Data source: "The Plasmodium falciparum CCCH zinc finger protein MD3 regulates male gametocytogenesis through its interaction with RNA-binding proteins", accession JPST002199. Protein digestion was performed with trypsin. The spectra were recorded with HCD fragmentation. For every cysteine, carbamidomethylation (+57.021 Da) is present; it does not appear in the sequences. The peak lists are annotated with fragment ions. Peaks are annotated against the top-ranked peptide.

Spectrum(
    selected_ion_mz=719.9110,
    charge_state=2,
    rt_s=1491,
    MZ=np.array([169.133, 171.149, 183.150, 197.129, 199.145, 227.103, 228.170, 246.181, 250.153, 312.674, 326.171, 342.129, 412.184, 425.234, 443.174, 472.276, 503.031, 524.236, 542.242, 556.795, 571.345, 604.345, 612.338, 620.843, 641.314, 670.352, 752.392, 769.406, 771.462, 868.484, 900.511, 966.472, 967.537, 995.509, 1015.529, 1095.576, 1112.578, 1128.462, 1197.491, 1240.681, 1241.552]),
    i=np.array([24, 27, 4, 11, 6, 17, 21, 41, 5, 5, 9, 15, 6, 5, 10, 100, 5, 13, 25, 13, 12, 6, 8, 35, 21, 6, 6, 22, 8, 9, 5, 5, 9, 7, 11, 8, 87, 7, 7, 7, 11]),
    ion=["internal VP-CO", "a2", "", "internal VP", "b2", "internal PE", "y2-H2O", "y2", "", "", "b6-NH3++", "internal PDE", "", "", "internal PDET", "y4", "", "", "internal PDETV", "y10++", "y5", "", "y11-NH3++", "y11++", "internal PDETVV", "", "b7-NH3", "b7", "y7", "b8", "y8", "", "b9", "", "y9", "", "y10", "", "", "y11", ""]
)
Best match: VVKPDETVVPEVK
Probability correct: 99%
Alternative assignments: none found
Modifications: none
Monoisotopic mass: 1437.8079 Da
Intensity explained: 85%
Backbone bonds with an ion: 9 of 12
Residues the ladder does not order: P10-E11, V12-K13